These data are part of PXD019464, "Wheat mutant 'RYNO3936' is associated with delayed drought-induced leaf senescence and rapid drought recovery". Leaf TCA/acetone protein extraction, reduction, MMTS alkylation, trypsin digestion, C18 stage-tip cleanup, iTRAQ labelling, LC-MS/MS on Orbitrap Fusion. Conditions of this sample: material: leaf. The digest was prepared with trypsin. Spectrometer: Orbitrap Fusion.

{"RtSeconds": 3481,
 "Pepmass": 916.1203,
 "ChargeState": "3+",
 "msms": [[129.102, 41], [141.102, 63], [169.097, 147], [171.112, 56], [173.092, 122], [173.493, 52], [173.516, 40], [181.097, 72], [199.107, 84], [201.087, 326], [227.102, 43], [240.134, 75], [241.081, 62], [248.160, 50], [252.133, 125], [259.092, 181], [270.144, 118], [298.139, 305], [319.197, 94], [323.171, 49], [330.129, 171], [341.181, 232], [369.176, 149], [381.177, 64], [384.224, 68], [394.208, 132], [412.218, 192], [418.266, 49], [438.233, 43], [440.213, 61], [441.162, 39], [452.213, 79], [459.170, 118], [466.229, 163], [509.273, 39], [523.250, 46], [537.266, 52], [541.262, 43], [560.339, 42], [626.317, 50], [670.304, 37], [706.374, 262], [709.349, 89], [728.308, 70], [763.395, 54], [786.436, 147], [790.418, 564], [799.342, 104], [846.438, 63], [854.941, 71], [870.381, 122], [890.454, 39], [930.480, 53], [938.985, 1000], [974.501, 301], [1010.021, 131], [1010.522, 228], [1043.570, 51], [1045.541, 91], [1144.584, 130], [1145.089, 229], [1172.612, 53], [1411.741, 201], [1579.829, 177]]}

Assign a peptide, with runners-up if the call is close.
AEEEPTAAAPAEPAPAAEEKPEAAVATK
How sure: 99%
Competing matches: none found

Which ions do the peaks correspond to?
mz,ion
129.10,y1-18
141.10,int. AP-28
169.10,int. AP
171.11,int. AV
173.09,a2
181.10,int. PT-18
199.11,int. PT
201.09,b2
227.10,int. EP
240.13,int. AAP
241.08,int. EE-18
248.16,y2
252.13,int. PTA-18
259.09,int. EE
270.14,int. PTA
298.14,int. PAE
319.20,y3
330.13,b3
341.18,int. PTAA
369.18,int. APAE
412.22,int. PTAAA
418.27,y4
441.16,b4-18
459.17,b4
466.23,int. PAEPA
509.27,int. PTAAAP
537.27,int. PAPAAE
560.34,y6
626.32,int. PAAEEK
706.37,y14^2
728.31,b7
786.44,y8
790.42,y16^2
799.34,b8
854.94,y17^2
870.38,b9
890.45,y18^2
938.99,y19^2
974.50,y20^2
1010.02,y21^2
1010.52,y21^2 iso1
1043.57,y10
1045.54,y22^2
1144.58,y24^2
1145.09,y24^2 iso1
1172.61,y11
1411.74,y14
1579.83,y16

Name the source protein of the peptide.
Uncharacterized protein (LOC123114022, A0A3B6LWV1), residues 47 to 74.

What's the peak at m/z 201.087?
m/z 201.087 is b2: the first 2 residues (AE), charge 1+.

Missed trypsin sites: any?
No missed sites.